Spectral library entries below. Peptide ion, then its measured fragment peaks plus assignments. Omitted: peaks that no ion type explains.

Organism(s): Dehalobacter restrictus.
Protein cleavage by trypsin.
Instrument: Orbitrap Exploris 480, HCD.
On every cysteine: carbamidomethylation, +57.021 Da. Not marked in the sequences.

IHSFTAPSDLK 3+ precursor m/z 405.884
peak 110.071 I=221 immonium H
peak 120.081 I=147 immonium F
peak 129.102 I=272 y1-H2O+
peak 130.086 I=126 y1-NH3+
peak 147.113 I=290 y1+
peak 157.097 I=35 int PS-CO
peak 185.092 I=47 int PS
peak 223.156 I=64 a2+
peak 225.098 I=141 int HS
peak 234.124 I=144 b4-H2O++
peak 242.186 I=46 y2-H2O+
peak 251.151 I=466 b2+
peak 260.197 I=563 y2+
peak 280.158 I=451 y5++
peak 282.109 I=158 int PSD-H2O
peak 284.648 I=42 b5-H2O++
peak 300.119 I=759 int PSD
peak 320.170 I=78 b3-H2O+
peak 338.182 I=195 b3+
peak 372.167 I=37 int HSF
peak 375.224 I=110 y3+
peak 413.203 I=169 int PSDL
peak 444.245 I=49 y4-H2O+
peak 457.255 I=54 a4+
peak 462.256 I=356 y4+
peak 467.240 I=96 b4-H2O+
peak 473.215 I=35 int HSFT
peak 485.251 I=79 b4+
peak 541.300 I=94 y5-H2O+
peak 558.303 I=45 a5+
peak 559.309 I=999 y5+
peak 568.288 I=471 b5-H2O+
peak 586.297 I=130 b5+
peak 630.344 I=83 y6+
peak 639.323 I=64 b6-H2O+
peak 657.335 I=31 b6+
Reliability: confident

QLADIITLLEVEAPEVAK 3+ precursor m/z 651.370
peak 129.102 I=61 y1-H2O+
peak 147.113 I=94 y1+
peak 187.144 I=65 int IT-CO
peak 197.128 I=135 int IT-H2O
peak 199.181 I=87 int II-CO
peak 201.123 I=188 y2-NH3+
peak 214.155 I=97 a2+
peak 215.139 I=191 int IT
peak 218.150 I=169 y2+
peak 227.103 I=289 int PE
peak 227.176 I=75 int II
peak 229.119 I=183 int DI
peak 242.150 I=117 b2+
peak 243.134 I=267 int LE
peak 272.161 I=56 y5++
peak 298.140 I=87 int EAP
peak 300.156 I=136 int LAD
peak 310.213 I=74 int IIT-H2O
peak 317.218 I=203 y3+
peak 326.171 I=292 int PEV
peak 328.223 I=57 int IIT
peak 397.208 I=212 int VEAP
peak 410.203 I=94 b4-H2O+
peak 411.186 I=203 b4-NH3+
peak 413.239 I=99 int LADI
peak 428.215 I=156 b4+
peak 513.303 I=59 a5+
peak 523.287 I=117 b5-H2O+
peak 524.270 I=159 b5-NH3+
peak 541.298 I=288 b5+
peak 543.313 I=999 y5+
peak 614.350 I=702 y6+
peak 636.371 I=67 b6-H2O+
peak 637.359 I=66 b6-NH3+
peak 654.382 I=164 b6+
peak 725.382 I=166 y7-H2O+
peak 737.418 I=581 b7-H2O+
peak 743.393 I=800 y7+
peak 755.430 I=347 b7+
peak 842.461 I=608 y8+
peak 850.503 I=232 b8-H2O+
peak 868.514 I=222 b8+
peak 953.493 I=119 y9-H2O+
peak 971.503 I=563 y9+
peak 1084.587 I=170 y10+
peak 1092.627 I=58 b10-H2O+
Reliability: confident